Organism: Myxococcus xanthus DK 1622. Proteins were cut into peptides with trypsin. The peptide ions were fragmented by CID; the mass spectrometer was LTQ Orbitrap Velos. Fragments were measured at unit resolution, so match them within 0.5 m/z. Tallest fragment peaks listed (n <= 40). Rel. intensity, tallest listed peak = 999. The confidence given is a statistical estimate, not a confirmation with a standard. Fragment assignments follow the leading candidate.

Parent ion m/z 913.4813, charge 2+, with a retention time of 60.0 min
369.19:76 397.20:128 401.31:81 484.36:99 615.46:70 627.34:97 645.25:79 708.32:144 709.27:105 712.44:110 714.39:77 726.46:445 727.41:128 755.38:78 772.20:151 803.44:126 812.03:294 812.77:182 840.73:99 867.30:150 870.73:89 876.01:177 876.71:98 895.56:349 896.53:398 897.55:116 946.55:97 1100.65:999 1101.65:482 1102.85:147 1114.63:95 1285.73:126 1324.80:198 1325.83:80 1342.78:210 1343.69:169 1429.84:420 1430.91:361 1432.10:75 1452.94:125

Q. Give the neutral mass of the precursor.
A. 1824.948 Da, from (m/z − 1.00728) × 2.

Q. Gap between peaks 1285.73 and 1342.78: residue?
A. Here the gap is 57.05, a match for glycine (G) with its residue mass of 57.02.

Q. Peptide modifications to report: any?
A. No.

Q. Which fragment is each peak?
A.
| m/z | ion |
|---|---|
| 615.46 | y7 |
| 712.44 | y8 +P |
| 946.55 | y10 +PH |
| 1100.65 | y12 +PG |
| 1285.73 | y14 +GQ |
| 1342.78 | y15 +G |
| 1429.84 | y16 +S |
| 772.20 | y17++ +I |
| 397.20 | b4 |
| 484.36 | b5 +S |
| 726.46 | b8 +GGQ |
| 1114.63 | b12 |
| 1324.80 | b14 +PI |
| 1452.94 | b15 +Q |
| 755.38 | b16++ +G |
| 812.03 | b17++ +I |
| 840.73 | b18++ +G |
| 876.01 | b19++ +A |
| 708.32 | b8-H2O |
| 369.19 | a4 |
| 727.41 | b8 isotope |
| 1101.65 | y12 isotope |
| 1325.83 | b14 isotope |
| 1343.69 | y15 isotope |
| 1430.91 | y16 isotope |

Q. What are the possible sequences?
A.
1) SPVISGGQPGPHPIQGIGAG	very high, 99%